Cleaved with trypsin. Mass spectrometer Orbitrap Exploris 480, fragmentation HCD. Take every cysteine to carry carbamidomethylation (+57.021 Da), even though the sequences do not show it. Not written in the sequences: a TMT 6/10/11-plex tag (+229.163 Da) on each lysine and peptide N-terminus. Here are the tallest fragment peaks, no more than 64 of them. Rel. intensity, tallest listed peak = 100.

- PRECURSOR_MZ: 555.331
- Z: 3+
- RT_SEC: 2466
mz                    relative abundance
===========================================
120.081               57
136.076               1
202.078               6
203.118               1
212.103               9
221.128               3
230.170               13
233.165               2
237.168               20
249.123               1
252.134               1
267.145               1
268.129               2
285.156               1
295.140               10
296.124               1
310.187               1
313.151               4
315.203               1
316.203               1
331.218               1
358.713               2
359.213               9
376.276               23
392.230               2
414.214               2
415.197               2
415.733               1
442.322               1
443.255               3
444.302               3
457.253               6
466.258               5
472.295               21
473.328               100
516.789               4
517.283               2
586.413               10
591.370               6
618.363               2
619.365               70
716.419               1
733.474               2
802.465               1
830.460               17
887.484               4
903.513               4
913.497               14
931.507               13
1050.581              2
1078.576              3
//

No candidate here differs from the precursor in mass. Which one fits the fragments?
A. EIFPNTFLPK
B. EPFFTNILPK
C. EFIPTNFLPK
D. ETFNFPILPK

(A)

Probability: 0.99
Identified fragments:
- 473.328: y2+
- 619.365: b3+
- 120.081: Imm-F
- 376.276: y1+
- 472.295: b2+
- 237.168: y2++
- 830.460: b5+
- 913.497: b6-H2O+
- 230.170: whole tag
- 931.507: b6+
- 586.413: y3+
- 295.140: PNT-H2O internal
- 359.213: b1+
- 212.103: PN internal
- 591.370: a3+
- 313.151: PNT internal
- 903.513: a6+
- 444.302: a2+
- 1078.576: b7+
- 221.128: TF-CO internal
- 733.474: y4+
- 1050.581: a7+
- 802.465: a5+
- 331.218: a1+
- 716.419: b4+
- 249.123: TF internal